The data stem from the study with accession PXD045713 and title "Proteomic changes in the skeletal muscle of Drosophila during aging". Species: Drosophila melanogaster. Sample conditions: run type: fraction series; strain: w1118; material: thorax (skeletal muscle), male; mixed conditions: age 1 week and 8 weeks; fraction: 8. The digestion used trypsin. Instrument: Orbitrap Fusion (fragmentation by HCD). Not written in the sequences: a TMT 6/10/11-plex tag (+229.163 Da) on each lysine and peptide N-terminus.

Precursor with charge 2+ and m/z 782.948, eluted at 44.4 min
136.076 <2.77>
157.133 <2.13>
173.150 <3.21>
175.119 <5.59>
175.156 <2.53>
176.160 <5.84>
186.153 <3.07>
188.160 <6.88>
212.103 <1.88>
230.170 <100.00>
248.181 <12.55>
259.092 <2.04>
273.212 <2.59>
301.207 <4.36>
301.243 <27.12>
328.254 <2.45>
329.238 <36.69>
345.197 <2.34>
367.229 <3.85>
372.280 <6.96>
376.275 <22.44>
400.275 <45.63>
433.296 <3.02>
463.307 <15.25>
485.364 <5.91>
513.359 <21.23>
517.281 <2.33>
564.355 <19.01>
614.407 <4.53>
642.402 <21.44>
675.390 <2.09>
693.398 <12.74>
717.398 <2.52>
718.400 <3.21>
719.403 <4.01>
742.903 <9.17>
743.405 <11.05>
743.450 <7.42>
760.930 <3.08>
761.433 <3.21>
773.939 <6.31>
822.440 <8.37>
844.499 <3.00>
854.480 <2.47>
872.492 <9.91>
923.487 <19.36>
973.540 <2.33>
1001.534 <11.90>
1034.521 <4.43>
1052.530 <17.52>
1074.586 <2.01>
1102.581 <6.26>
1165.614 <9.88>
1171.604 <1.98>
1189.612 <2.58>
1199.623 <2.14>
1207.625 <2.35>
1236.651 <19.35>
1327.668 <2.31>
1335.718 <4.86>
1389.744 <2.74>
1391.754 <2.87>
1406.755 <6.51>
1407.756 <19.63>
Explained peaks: {"tag ion": 230.170, "int EE": 259.092, "a_1": 301.243, "b_1": 329.238, "a_2": 372.280, "y_1": 376.275, "b_2": 400.275, "y_2": 463.307, "a_3": 485.364, "b_3": 513.359, "y_3": 564.355, "a_4": 614.407, "b_4": 642.402, "y_4-H2O": 675.390, "y_4": 693.398, "b_5": 743.450, "precursor-H2O²⁺": 773.939, "y_5": 822.440, "a_6": 844.499, "b_6-H2O": 854.480, "b_6": 872.492, "y_6": 923.487, "a_7": 973.540, "b_7": 1001.534, "y_7-H2O": 1034.521, "y_7": 1052.530, "a_8": 1074.586, "b_8": 1102.581, "y_8": 1165.614, "b_9-H2O": 1171.604, "b_9": 1189.612, "y_9": 1236.651}
Suggested sequence: VAIETEETSK (confidence 99%)
Modifications: only the fixed ones
Formula: C62[13C]8H119N13[15N]2O24
Explained intensity: 76%
Protein match: Uncharacterized protein, isoform B (Abhd18, Q8IQI5)
Residues: 351-360
Protein's organism: Drosophila melanogaster
Measured neutral mass: 1563.881 Da